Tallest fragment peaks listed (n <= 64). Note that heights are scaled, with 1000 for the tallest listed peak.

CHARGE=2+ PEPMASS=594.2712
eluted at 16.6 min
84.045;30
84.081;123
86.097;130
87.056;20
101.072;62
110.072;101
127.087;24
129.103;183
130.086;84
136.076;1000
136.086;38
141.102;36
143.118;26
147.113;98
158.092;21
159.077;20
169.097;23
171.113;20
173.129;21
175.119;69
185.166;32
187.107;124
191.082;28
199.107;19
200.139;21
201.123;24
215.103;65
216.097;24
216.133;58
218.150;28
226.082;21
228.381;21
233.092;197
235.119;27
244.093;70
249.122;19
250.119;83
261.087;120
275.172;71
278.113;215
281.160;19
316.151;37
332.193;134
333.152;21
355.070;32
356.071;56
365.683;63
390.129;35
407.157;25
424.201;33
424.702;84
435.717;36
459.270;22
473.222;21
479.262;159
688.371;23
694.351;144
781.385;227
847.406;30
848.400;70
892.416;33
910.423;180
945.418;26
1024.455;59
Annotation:
147.113,y1
218.150,y2
275.172,y3
332.193,y4
479.262,y5
694.351,y7
781.385,y8
910.423,y9
278.113,b2
407.157,b3
129.103,y1-H2O
130.086,y1-NH3
200.139,y2-H2O
201.123,y2-NH3
892.416,y9-H2O
261.087,b2-NH3
390.129,b3-NH3
250.119,a2
216.097,int SQ
226.082,int NE-H2O
244.093,int NE
84.045,immonium E-H2O
84.081,immonium K-NH3
87.056,immonium N
101.072,immonium Q
136.076,immonium Y
Possible sequences:
#1 YNESSQFGGAK: high, 99%
Modified residues: none
Chemical formula: C51H74N14O19
Intensity explained: 65%
Bonds covered: 8 of 10
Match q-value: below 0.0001
Protein's organism: Myxococcus xanthus
Residues whose order the peaks leave open: Y1-N2, S5-Q6

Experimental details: The biological material was derived from Myxococcus xanthus DK 1622. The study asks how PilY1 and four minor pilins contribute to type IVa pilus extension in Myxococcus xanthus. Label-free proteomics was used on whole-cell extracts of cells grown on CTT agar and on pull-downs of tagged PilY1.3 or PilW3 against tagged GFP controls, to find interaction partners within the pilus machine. Recorded for this sample: strain: DK1622 derivative. Digested with trypsin. Mass spectrometer used: Q Exactive.